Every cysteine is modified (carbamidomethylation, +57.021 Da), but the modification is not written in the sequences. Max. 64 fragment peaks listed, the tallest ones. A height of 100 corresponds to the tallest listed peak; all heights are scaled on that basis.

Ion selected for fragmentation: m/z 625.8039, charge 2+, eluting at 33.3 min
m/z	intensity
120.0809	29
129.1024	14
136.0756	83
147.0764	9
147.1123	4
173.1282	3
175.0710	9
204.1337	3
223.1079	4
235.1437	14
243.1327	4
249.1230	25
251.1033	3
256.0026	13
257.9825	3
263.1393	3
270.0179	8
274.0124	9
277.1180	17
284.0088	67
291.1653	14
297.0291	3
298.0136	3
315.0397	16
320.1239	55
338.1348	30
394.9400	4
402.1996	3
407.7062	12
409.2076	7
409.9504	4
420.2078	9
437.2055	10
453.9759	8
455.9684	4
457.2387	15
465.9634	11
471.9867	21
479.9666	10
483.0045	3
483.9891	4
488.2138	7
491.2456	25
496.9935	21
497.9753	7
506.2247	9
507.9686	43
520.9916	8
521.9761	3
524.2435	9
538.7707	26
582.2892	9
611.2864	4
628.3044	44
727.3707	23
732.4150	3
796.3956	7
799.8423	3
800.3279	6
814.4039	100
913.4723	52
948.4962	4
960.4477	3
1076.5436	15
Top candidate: SSYVSVHAESGK
Confidence: 0.99
Alternatives: none
Error: -0.5 ppm | Explained intensity: 61%
Fragment matches: y1 at 147.1123, y2 at 204.1337, y3 at 291.1653, y4 at 420.2078, y5 at 491.2456, y6 at 628.3044, y7 at 727.3707, y8 at 814.4039, y8++ at 407.7062, y9 at 913.4723, y9++ at 457.2387, y10 at 1076.5436, y10++ at 538.7707, y11++ at 582.2892, b2 at 175.0710, b3 at 338.1348, b4 at 437.2055, b9 at 960.4477, y1-H2O at 129.1024, y4-H2O at 402.1996, y8-H2O at 796.3956, b3-H2O at 320.1239, b5-H2O at 506.2247, a2 at 147.0764, a4 at 409.2076, internal-SY-CO at 223.1079, internal-YV-CO at 235.1437, internal-SY at 251.1033, internal-YV at 263.1393, imm Y at 136.0756

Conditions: The specimen is from Homo sapiens. Peptides were fragmented with HCD.